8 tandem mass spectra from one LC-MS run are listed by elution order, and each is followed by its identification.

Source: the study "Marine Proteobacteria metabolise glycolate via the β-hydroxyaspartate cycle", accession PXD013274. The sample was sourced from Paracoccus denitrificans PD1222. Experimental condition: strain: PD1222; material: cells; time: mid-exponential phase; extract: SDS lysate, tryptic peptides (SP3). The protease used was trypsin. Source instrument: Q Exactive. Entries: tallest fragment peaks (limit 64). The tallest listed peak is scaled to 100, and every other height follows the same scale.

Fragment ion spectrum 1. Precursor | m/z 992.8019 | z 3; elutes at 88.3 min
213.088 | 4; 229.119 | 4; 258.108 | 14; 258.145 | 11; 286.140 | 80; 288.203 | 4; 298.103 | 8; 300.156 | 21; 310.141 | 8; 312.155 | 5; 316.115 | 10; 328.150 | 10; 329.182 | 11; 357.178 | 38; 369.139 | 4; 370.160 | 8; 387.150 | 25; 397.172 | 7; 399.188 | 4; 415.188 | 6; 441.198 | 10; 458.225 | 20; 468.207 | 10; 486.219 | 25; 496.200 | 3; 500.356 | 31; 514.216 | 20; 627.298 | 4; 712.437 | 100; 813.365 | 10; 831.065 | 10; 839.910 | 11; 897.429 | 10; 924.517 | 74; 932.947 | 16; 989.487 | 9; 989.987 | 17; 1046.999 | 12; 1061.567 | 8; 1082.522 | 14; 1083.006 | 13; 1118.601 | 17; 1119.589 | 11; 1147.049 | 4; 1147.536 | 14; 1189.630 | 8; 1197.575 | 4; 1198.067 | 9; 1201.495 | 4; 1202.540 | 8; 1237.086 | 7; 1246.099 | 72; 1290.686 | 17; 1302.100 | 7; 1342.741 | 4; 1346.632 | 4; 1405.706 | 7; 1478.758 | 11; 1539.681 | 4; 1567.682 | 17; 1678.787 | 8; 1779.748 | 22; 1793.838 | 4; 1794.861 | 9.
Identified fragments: 288.20 -> y2+ | 500.36 -> y4+ | 712.44 -> y6+ | 924.52 -> y8+ | 1061.57 -> y9+ | 1118.60 -> y10+ | 1189.63 -> y11+ | 1290.69 -> y12+ | 1405.71 -> y13+ | 839.91 -> y15++ | 1793.84 -> y16+ | 897.43 -> y16++ | 932.95 -> y17++ | 989.49 -> y18++ | 1047.00 -> y19++ | 1082.52 -> y20++ | 1147.05 -> y21++ | 1197.58 -> y22++ | 1246.10 -> y23++ | 286.14 -> b3+ | 357.18 -> b4+ | 486.22 -> b5+ | 813.37 -> b8+ | 1237.09 -> y23-H2O++ | 1302.10 -> y24-NH3++ | 468.21 -> b5-H2O+ | 258.15 -> a3+ | 329.18 -> a4+ | 458.23 -> a5+ | 213.09 -> PD internal | 229.12 -> EV internal | 298.10 -> EAD-H2O internal | 300.16 -> EVA internal | 310.14 -> PDP internal | 316.12 -> EAD internal | 328.15 -> EPT internal | 399.19 -> AEPT internal | 441.20 -> DPDL internal | 514.22 -> PTEAD internal | 627.30 -> PTEADL internal | 989.99 -> y18++ 13C | 1198.07 -> y22++ 13C
Ranking: {"GEVAEPTEADLADC(cam)LDTAGHPDPDLVIR": 0.99}
Mods: carbamidomethylation on C14
Monoisotopic mass: 2975.3818 Da
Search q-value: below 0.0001

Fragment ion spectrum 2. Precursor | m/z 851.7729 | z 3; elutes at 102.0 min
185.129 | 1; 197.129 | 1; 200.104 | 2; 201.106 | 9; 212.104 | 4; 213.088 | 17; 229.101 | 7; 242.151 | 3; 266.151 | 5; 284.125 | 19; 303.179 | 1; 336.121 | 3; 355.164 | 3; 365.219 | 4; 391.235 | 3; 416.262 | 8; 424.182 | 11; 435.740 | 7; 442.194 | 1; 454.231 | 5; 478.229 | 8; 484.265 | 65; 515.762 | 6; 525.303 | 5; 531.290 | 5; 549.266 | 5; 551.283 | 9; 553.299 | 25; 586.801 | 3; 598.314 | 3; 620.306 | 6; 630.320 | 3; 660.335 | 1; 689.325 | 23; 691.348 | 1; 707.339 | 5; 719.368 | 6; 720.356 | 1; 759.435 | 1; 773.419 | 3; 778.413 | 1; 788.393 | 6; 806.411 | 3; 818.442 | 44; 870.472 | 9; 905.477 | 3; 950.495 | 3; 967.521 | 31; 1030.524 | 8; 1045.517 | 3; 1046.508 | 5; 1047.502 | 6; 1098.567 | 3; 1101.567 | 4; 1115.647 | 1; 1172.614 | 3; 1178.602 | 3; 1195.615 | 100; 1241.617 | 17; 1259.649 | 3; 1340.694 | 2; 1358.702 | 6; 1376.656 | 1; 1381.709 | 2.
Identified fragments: 303.18 -> y2+ | 416.26 -> y3+ | 531.29 -> y4+ | 266.15 -> y4++ | 660.34 -> y5+ | 773.42 -> y6+ | 870.47 -> y7+ | 435.74 -> y7++ | 967.52 -> y8+ | 484.27 -> y8++ | 1098.57 -> y9+ | 1195.62 -> y10+ | 598.31 -> y10++ | 1381.71 -> y12+ | 197.13 -> b2+ | 553.30 -> b6+ | 818.44 -> b9+ | 1030.52 -> b11+ | 1101.57 -> b12+ | 1172.61 -> b13+ | 1259.65 -> b14+ | 1358.70 -> b15+ | 950.50 -> y8-NH3+ | 1178.60 -> y10-NH3+ | 1241.62 -> b14-H2O+ | 1340.69 -> b15-H2O+ | 525.30 -> a6+ | 201.11 -> PM-CO internal | 213.09 -> PD internal | 229.10 -> PM internal | 242.15 -> IQ internal | 284.13 -> APD internal | 355.16 -> APDA internal | 442.19 -> PDAAS internal | 454.23 -> PDLGA internal | 478.23 -> PPAPD internal | 549.27 -> PPAPDA internal | 551.28 -> PDLGAP internal
Ranking: {"VPDLGAPPAPDAASVPMPPLEDIQR": 0.98}
Mods: none
Monoisotopic mass: 2552.2945 Da
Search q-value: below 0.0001

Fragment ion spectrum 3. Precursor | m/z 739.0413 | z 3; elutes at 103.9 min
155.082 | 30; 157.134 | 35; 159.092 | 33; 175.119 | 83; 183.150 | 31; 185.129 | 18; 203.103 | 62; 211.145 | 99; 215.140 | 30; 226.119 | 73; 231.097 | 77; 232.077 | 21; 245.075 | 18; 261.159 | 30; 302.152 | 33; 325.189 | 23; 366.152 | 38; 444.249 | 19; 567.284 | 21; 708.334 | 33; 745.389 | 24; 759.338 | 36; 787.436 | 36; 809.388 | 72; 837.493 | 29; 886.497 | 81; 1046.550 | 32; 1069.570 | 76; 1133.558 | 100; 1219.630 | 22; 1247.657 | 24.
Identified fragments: 175.12 -> y1+ | 708.33 -> y6+ | 809.39 -> y7+ | 1133.56 -> y11+ | 567.28 -> y11++ | 232.08 -> b2+ | 759.34 -> b7+ | 745.39 -> y7-CH4SO+ | 1069.57 -> y11-CH4SO+ | 226.12 -> PGA internal | 325.19 -> PGAV internal
Ranking: {"AC(cam)EDIGLPLLPGAVTASEVM(ox)R": 0.90}
Mods: carbamidomethylation on C2 and oxidation on M20
Monoisotopic mass: 2214.1024 Da
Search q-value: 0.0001

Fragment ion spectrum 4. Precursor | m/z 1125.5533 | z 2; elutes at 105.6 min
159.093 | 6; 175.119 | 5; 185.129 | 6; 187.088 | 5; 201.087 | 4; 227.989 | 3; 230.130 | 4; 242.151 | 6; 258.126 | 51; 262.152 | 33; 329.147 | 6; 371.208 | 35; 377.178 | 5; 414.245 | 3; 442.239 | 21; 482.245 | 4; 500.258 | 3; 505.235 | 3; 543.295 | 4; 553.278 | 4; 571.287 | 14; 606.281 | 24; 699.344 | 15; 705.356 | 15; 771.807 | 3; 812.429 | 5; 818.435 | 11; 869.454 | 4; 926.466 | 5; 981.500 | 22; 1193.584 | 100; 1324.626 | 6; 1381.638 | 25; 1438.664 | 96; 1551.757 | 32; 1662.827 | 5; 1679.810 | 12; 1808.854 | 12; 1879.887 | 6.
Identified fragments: 175.12 -> y1+ | 262.15 -> y2+ | 377.18 -> y3+ | 505.24 -> y4+ | 606.28 -> y5+ | 705.36 -> y6+ | 818.44 -> y7+ | 981.50 -> y8+ | 1193.58 -> y10+ | 1324.63 -> y11+ | 1381.64 -> y12+ | 1438.66 -> y13+ | 1551.76 -> y14+ | 1679.81 -> y15+ | 1808.85 -> y16+ | 1879.89 -> y17+ | 258.13 -> b2+ | 371.21 -> b3+ | 442.24 -> b4+ | 571.29 -> b5+ | 699.34 -> b6+ | 812.43 -> b7+ | 869.45 -> b8+ | 926.47 -> b9+ | 553.28 -> b5-H2O+ | 230.13 -> a2+ | 543.30 -> a5+ | 185.13 -> LA internal | 201.09 -> AE internal | 242.15 -> QI internal | 329.15 -> AEQ internal | 159.09 -> Imm-W
Ranking: {"AWLAEQIGGMPDYLVTQDSR": 0.90}
Mods: none
Monoisotopic mass: 2249.0787 Da
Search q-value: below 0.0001

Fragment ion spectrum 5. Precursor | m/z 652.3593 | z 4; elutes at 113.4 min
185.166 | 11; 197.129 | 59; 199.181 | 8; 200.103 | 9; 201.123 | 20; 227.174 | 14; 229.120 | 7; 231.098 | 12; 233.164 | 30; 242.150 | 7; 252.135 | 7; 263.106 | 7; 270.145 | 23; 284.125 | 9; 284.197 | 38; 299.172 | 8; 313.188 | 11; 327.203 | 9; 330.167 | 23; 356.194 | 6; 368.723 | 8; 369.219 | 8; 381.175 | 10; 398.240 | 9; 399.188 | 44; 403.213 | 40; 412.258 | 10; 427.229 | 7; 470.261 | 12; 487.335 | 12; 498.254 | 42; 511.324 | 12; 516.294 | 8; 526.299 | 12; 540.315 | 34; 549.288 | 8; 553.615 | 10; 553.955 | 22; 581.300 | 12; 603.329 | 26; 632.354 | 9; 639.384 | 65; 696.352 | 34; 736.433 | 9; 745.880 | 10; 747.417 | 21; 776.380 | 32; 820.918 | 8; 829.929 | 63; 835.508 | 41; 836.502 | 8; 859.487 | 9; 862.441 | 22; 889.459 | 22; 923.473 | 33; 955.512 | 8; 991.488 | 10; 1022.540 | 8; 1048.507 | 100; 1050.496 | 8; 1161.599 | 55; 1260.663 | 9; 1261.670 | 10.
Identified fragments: 487.34 -> y4+ | 747.42 -> y6+ | 862.44 -> y7+ | 991.49 -> y8+ | 1048.51 -> y9+ | 1161.60 -> y10+ | 581.30 -> y10++ | 1260.66 -> y11+ | 745.88 -> y13++ | 829.93 -> y15++ | 553.62 -> y15+++ | 284.20 -> b3+ | 412.26 -> b4+ | 540.32 -> b6+ | 639.38 -> b7+ | 736.43 -> b8+ | 835.51 -> b9+ | 820.92 -> y15-H2O++ | 197.13 -> VP internal | 200.10 -> QA internal | 201.12 -> EV-CO internal | 229.12 -> EV internal | 231.10 -> TE internal | 242.15 -> IQ internal | 252.14 -> PAT-H2O internal | 270.15 -> PAT internal | 313.19 -> AIQ internal | 330.17 -> TEV internal | 356.19 -> QAGV internal | 399.19 -> PATE internal | 498.25 -> PATEV internal | 1261.67 -> y11+ 13C
Ranking: {"VAIQAGVPVIPATEVLGEDMEAIKR": 0.99}
Mods: none
Monoisotopic mass: 2605.4149 Da
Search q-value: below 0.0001

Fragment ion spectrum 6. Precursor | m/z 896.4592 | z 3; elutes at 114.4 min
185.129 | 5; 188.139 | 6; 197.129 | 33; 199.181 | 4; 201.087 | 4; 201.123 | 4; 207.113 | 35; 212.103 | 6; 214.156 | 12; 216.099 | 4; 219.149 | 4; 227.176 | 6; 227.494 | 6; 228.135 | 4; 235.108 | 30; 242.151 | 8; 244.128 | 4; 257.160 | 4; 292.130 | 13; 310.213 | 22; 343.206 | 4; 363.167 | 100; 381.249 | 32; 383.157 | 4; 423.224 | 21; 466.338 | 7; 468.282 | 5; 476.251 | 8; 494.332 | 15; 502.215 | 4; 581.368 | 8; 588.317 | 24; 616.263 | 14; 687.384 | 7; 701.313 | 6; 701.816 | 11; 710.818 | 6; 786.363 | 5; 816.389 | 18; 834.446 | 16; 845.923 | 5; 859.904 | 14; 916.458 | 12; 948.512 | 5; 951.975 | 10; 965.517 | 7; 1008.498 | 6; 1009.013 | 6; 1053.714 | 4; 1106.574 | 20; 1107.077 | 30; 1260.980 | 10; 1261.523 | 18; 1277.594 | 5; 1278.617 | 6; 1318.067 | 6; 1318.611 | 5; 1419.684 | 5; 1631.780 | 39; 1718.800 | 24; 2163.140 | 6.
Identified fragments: 423.22 -> y3+ | 965.52 -> y8+ | 1419.68 -> y12+ | 1631.78 -> y14+ | 816.39 -> y14++ | 1718.80 -> y15+ | 859.90 -> y15++ | 916.46 -> y16++ | 951.98 -> y17++ | 1008.50 -> y18++ | 1106.57 -> y20++ | 235.11 -> b2+ | 363.17 -> b3+ | 476.25 -> b4+ | 207.11 -> a2+ | 185.13 -> IA internal | 197.13 -> PV internal | 201.09 -> EA internal | 201.12 -> LS internal | 214.16 -> QL-CO internal | 242.15 -> QL internal | 292.13 -> YQ internal | 310.21 -> LPV internal | 381.25 -> PVIA internal | 494.33 -> PVIAL internal | 581.37 -> PVIALS internal | 1107.08 -> y20++ 13C
Ranking: {"AYQLPVIALSPDTSHEAVC(cam)LVFEK": 0.90}
Mods: carbamidomethylation on C19
Monoisotopic mass: 2686.3676 Da
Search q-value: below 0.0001

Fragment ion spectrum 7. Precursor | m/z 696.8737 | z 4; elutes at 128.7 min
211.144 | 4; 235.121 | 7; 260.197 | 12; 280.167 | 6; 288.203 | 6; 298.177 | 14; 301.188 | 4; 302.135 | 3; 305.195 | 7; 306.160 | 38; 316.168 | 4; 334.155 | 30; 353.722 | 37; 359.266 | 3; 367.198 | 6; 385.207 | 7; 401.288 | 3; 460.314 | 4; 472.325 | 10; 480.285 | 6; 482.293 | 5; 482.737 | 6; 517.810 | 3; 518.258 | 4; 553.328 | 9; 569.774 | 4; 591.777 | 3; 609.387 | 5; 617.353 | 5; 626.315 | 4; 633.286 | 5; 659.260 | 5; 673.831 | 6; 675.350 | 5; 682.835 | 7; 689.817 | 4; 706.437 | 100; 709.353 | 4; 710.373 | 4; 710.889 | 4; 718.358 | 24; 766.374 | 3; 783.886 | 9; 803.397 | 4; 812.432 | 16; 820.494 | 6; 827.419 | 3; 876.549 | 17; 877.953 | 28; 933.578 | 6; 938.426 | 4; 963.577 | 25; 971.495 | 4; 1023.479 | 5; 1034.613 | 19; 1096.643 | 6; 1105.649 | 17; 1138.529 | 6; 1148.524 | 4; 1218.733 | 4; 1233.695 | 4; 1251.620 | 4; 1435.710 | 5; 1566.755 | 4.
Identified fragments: 288.20 -> y2+ | 401.29 -> y3+ | 472.33 -> y4+ | 609.39 -> y5+ | 305.20 -> y5++ | 706.44 -> y6+ | 353.72 -> y6++ | 876.55 -> y8+ | 963.58 -> y9+ | 482.29 -> y9++ | 1034.61 -> y10+ | 517.81 -> y10++ | 1105.65 -> y11+ | 553.33 -> y11++ | 1218.73 -> y12+ | 298.18 -> b3+ | 385.21 -> b4+ | 827.42 -> b8+ | 482.74 -> b9++ | 682.84 -> b13++ | 1435.71 -> b14+ | 718.36 -> b14++ | 1566.76 -> b15+ | 783.89 -> b15++ | 280.17 -> b3-H2O+ | 367.20 -> b4-H2O+ | 480.29 -> b5-H2O+ | 673.83 -> b13-H2O++ | 709.35 -> b14-H2O++ | 211.14 -> PL internal | 235.12 -> PH internal | 302.14 -> ATE internal | 316.17 -> AML internal
Ranking: {"SPLSLAEEHVATEAMLAASGIPHAILR": 0.99}
Mods: none
Monoisotopic mass: 2783.4640 Da
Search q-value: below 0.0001
Apparently also in the isolation window: FWMGFGEHYINVFTVLK (3+, m/z 696.69): 260.20 -> y2+ | 334.16 -> b2+ | 359.27 -> y3+ | 460.31 -> y4+ | 820.49 -> y7+ | 933.58 -> y8+ | 1096.64 -> y9+ | 1233.70 -> y10+

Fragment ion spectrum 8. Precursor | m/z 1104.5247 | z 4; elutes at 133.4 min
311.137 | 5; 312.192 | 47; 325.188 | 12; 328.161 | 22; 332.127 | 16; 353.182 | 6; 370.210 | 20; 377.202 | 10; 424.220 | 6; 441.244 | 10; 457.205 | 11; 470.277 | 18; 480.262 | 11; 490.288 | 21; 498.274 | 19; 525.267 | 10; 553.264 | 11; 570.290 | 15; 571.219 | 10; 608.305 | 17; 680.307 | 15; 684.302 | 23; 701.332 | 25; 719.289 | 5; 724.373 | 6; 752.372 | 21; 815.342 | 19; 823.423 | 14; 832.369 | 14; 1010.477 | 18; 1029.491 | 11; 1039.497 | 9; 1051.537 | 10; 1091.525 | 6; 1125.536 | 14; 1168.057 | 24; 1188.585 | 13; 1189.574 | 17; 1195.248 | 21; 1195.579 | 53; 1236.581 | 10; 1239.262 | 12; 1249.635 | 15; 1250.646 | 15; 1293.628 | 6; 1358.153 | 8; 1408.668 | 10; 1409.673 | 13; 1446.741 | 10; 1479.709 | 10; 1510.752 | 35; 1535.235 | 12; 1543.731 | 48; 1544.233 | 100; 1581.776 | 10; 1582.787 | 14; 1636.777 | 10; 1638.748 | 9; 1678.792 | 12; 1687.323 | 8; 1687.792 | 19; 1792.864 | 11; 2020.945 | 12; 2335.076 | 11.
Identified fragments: 377.20 -> y3+ | 490.29 -> y4+ | 823.42 -> y7+ | 1051.54 -> y9+ | 1188.59 -> y10+ | 1408.67 -> y12+ | 1479.71 -> y13+ | 1678.79 -> y15+ | 1010.48 -> y18++ | 2335.08 -> y21+ | 1168.06 -> y21++ | 1236.58 -> y22++ | 1543.73 -> y28++ | 1029.49 -> y28+++ | 1636.78 -> y29++ | 1091.53 -> y29+++ | 1687.32 -> y30++ | 1195.25 -> y32+++ | 370.21 -> b4+ | 441.24 -> b5+ | 570.29 -> b6+ | 701.33 -> b7+ | 832.37 -> b8+ | 1535.24 -> y28-NH3++ | 353.18 -> b4-NH3+ | 424.22 -> b5-NH3+ | 553.26 -> b6-NH3+ | 684.30 -> b7-NH3+ | 815.34 -> b8-NH3+ | 1125.54 -> b11-H2O+ | 1409.67 -> b13-NH3+ | 1189.57 -> b22-H2O++ | 312.19 -> PIT internal | 328.16 -> NAAA internal | 332.13 -> AEM internal | 498.27 -> PITW internal | 724.37 -> PITWPE internal | 1195.58 -> y32+++ 13C | 1544.23 -> y28++ 13C
Ranking: {"LNAAAEMMPITWPEFGALHPFAPEDQAAGYHEVFADLTEK": 0.90}
Mods: none
Monoisotopic mass: 4414.0715 Da
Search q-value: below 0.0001